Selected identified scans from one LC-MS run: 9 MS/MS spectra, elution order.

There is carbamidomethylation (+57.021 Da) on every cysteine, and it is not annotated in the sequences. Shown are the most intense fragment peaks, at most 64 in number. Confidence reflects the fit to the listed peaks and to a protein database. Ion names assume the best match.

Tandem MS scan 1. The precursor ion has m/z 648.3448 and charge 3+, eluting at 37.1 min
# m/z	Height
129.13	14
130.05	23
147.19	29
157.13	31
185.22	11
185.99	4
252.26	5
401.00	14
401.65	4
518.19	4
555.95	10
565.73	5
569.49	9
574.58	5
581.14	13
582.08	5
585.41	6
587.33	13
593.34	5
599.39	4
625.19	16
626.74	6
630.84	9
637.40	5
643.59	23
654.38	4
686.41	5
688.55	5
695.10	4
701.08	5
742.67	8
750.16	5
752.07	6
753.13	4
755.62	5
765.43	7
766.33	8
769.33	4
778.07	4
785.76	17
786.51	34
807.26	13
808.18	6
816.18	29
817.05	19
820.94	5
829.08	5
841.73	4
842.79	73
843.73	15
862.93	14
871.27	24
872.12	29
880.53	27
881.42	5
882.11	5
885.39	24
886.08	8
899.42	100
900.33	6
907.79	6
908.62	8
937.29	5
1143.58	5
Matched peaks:
y1	147.19
y7^2	401.00
y11^2	643.59
y12^2	701.08
y13^2	765.43
y14^2	816.18
y15^3	587.33
b2	185.22
b8	885.39
b10	1143.58
b14^2	785.76
b15^2	842.79
b16^2	899.42
y1-H2O	129.13
y1-NH3	130.05
a2	157.13
Sequence: ALQTEDRAEEARAELIK [99%]

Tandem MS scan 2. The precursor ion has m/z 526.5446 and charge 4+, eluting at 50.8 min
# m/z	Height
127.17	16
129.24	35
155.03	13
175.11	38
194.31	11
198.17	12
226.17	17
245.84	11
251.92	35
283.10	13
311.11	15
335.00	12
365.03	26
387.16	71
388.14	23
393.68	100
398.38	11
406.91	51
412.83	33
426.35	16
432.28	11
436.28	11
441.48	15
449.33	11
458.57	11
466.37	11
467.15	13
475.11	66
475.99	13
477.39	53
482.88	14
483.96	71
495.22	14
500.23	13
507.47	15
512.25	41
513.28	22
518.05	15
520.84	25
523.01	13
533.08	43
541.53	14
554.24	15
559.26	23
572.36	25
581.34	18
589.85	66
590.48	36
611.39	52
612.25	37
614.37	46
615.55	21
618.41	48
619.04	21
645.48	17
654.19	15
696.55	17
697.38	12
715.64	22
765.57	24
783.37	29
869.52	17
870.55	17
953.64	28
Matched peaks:
y1	175.11
y5	559.26
y6	696.55
y7	783.37
y9	953.64
y9^2	477.39
y10^2	541.53
y11^2	589.85
y11^3	393.68
y12^2	618.41
y12^3	412.83
y13^2	654.19
b4	426.35
b6^2	335.00
b10^2	512.25
Sequence: LKALLEEAGPQGLSHAEIAR [99%]

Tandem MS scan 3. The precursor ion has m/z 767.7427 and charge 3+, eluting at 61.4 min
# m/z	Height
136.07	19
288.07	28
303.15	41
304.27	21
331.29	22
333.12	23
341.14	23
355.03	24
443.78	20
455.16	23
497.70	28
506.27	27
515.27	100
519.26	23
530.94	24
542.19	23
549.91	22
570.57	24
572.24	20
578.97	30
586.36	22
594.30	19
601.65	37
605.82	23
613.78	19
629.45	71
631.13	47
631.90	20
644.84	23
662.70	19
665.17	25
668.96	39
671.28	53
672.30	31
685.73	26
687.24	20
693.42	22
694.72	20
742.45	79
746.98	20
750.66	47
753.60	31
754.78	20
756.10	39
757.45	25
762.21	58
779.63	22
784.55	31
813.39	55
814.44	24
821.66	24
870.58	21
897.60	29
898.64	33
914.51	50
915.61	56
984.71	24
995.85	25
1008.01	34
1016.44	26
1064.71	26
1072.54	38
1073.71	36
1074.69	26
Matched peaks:
y5	515.27
y6	629.45
y7	742.45
y8	813.39
y9	914.51
y11	1072.54
b3	331.29
b5	572.24
b6	671.28
b7	784.55
b8	897.60
b10^2	506.27
b11^2	542.19
y3 or a3	303.15
y8 M+1	814.44
Sequence: TNDKLVILGGAM[+15.9949]GTTALNPDGVK [99%]

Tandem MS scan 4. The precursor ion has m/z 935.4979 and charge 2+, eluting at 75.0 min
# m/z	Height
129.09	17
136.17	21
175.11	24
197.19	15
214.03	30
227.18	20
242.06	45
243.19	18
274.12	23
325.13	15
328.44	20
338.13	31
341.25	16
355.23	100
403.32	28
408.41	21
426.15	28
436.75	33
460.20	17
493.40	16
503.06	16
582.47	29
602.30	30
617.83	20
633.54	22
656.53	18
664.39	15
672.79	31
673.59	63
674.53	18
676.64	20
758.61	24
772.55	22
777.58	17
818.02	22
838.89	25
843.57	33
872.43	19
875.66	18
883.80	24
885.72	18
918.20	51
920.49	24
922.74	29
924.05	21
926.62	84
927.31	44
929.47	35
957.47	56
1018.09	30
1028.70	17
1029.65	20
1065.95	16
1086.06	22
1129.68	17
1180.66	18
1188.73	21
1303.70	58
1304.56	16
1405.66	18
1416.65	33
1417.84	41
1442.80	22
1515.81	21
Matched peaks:
y1	175.11
y2	274.12
y3	403.32
y5	602.30
y6	673.59
y7	772.55
y8	843.57
y9	957.47
y10	1028.70
y11	1188.73
y12	1303.70
y13	1416.65
y14	1515.81
y14^2	758.61
b2	242.06
b3	355.23
b3-NH3	338.13
b6-H2O	664.39
b11-NH3	1180.66
a2	214.03
precursor-H2O^2	926.62
precursor-NH3^2	927.31
y6 M+1	674.53
y12 M+1	1304.56
Sequence: QLLVLDCANAVAAQEVR [99%]

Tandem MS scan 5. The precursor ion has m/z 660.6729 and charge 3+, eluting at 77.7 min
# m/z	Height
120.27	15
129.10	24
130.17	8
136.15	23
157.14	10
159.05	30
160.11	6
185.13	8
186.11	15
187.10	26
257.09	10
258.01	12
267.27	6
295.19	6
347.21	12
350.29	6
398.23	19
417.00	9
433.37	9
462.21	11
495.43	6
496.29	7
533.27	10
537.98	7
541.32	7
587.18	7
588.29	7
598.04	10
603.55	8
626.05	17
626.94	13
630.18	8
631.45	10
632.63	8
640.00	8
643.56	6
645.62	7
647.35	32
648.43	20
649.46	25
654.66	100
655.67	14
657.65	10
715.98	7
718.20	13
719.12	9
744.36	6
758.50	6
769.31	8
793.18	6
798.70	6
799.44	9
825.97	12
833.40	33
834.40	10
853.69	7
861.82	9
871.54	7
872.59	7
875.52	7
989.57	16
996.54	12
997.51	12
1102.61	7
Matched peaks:
y3	347.21
y4	462.21
y5	533.27
y5^2	267.27
y6	647.35
y7	833.40
y8	996.54
b2	186.11
b3	257.09
b3^2	129.10
b6	496.29
b8	758.50
b9	871.54
y1-H2O	157.14
precursor-H2O^3	654.66
imm. Y	136.15
imm. W	159.05
y7 M+1	834.40
Sequence: GKAPAAFDLLYWNADATR [99%]

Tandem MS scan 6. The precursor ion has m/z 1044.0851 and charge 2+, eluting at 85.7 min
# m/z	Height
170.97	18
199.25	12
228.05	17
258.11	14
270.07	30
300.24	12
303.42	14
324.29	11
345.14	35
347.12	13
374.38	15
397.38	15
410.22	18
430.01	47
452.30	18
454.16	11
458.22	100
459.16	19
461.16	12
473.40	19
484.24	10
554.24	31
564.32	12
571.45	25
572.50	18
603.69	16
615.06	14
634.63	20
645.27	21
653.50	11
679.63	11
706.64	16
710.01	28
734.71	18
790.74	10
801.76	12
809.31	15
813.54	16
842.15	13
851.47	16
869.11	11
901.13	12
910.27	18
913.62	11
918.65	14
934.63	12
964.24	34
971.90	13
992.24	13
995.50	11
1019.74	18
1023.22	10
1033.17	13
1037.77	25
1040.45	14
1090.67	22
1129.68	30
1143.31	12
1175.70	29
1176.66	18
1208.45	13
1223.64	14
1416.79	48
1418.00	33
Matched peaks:
y2	303.42
y3	374.38
y8	934.63
y11	1175.70
y14	1416.79
b2	170.97
b3	270.07
b5-H2O	452.30
b8-H2O	653.50
y11 M+1	1176.66
Sequence: VAVVTGGSAGIGLATAQLFAQR [90%]

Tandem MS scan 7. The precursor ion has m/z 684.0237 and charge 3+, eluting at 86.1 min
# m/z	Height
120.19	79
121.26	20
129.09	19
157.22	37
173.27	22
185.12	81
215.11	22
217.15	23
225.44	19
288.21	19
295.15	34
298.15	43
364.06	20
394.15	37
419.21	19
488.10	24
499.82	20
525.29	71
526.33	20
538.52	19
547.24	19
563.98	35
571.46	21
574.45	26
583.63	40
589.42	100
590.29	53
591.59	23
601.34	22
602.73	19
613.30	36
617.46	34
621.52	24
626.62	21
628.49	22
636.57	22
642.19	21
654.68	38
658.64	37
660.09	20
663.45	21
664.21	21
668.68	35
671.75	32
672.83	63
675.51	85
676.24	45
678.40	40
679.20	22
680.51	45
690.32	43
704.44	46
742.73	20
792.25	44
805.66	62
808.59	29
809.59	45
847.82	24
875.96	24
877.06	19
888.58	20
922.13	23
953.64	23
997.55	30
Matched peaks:
y5	589.42
y6	690.32
y7	805.66
b2	185.12
b3	298.15
b10	997.55
a2 or y1-H2O	157.22
precursor-H2O^3	678.40
imm. F	120.19
Sequence: LAIVGETLAETFDTPAM[+15.9949]VR [90%]

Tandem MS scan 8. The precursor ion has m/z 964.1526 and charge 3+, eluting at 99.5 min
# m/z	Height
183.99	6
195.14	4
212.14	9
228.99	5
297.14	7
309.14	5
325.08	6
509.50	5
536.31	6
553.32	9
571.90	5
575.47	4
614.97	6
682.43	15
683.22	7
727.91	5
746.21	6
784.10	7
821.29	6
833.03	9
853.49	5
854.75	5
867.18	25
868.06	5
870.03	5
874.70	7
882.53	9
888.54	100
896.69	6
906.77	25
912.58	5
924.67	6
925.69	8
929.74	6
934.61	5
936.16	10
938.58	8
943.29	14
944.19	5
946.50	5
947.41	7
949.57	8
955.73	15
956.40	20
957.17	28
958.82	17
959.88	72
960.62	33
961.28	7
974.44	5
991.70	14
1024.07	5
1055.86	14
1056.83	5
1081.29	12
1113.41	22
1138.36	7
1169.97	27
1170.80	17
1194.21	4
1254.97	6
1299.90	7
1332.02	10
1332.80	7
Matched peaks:
y5	575.47
y12^2	682.43
y15^2	833.03
y16^2	906.77
y17^2	956.40
y18^2	991.70
y19^2	1055.86
y20^2	1113.41
y21^2	1169.97
y23^2	1254.97
y25^2	1332.02
y25^3	888.54
b2	228.99
b6	553.32
b2-NH3	212.14
b3-NH3	309.14
b6-NH3	536.31
Sequence: NNPGGLLDQAVM[+15.9949]VSDAFLDRGEIVSTR [90%]

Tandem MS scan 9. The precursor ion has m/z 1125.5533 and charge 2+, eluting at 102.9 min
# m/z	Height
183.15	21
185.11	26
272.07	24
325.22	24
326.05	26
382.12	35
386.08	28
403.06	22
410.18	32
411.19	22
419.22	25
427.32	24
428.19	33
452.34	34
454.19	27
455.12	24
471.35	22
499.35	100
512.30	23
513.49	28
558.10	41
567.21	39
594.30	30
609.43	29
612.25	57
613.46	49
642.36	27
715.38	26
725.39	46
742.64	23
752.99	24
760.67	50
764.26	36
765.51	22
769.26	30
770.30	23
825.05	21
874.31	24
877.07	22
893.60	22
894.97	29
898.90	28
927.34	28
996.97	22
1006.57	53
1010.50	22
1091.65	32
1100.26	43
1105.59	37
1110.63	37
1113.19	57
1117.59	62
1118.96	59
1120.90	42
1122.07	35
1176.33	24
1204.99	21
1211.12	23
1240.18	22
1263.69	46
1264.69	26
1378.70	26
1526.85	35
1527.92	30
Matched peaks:
y3	419.22
y6	764.26
y7	893.60
y8	1006.57
y9	1105.59
y11	1263.69
y12	1378.70
b2	185.11
b5	428.19
b6	499.35
b7	612.25
b8	725.39
b5-H2O	410.18
b7-H2O	594.30
a6	471.35
y11 M+1	1264.69
Sequence: IAGADALLFDGTVLEDDDMIR [99%]

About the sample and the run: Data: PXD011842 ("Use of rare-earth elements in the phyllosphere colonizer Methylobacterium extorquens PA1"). Species sampled: Methylorubrum extorquens PA1. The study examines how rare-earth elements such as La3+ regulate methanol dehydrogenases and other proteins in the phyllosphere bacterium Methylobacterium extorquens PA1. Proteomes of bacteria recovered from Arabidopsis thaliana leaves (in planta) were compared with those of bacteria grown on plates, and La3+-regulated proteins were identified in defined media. The sample: strain: PA1; material: bacterial cells; setting: in planta (Arabidopsis thaliana phyllosphere). Protease: trypsin. Instrument used: Orbitrap Fusion. Fragmentation used: HCD. Low-resolution MS/MS; allow 0.5 m/z on fragment masses.